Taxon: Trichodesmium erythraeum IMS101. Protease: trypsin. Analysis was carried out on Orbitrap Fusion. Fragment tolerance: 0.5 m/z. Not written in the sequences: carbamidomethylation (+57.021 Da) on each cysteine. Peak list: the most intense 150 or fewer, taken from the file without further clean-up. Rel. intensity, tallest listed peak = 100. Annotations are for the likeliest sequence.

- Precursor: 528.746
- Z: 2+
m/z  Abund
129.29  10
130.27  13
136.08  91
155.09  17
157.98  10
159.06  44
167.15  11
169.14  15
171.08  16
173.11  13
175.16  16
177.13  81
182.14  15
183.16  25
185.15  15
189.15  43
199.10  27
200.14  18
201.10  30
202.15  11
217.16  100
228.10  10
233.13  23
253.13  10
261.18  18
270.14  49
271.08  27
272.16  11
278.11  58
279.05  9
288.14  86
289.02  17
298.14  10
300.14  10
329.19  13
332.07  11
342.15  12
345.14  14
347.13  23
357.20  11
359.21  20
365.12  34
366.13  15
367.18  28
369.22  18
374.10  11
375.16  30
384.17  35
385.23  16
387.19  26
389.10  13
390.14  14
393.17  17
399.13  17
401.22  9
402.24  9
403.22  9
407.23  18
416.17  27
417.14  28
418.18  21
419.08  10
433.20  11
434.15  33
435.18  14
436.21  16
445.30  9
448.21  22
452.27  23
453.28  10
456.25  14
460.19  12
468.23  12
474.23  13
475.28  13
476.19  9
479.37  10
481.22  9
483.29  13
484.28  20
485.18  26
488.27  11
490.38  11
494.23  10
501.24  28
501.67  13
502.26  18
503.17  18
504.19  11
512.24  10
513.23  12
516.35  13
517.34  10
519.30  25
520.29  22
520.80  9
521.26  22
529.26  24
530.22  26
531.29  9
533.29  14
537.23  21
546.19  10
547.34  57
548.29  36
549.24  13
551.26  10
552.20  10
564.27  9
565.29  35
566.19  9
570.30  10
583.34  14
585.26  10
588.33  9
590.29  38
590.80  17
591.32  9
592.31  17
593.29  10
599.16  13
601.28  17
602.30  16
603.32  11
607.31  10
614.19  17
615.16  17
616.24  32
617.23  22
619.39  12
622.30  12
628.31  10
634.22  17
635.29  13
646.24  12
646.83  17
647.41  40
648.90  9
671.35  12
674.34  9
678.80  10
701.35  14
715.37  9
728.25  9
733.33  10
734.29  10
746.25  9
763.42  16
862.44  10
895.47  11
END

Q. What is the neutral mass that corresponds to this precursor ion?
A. The neutral mass is 1055.477 Da, from (m/z − 1.00728) × 2.

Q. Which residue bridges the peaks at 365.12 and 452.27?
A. Peak-to-peak difference 87.15; matches serine (S), residue mass 87.03.

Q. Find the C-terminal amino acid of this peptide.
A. That is serine (S).

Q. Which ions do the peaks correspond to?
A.
* 177.13 = y2 +AS
* 393.17 = y4 +SE
* 278.11 = b2 +YN
* 365.12 = b3 +S
* 452.27 = b4 +S
* 565.29 = b5 +L
* 261.18 = b2-NH3
* 347.13 = b3-H2O
* 434.15 = b4-H2O
* 547.34 = b5-H2O
* 453.28 = b4 M+1
* 566.19 = b5 M+1

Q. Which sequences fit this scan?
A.
1) YNSSLVSEAS [99%]

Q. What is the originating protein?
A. Photosystem II assembly protein Ycf48 (ycf48, Q10YT1), residues 328 to 337.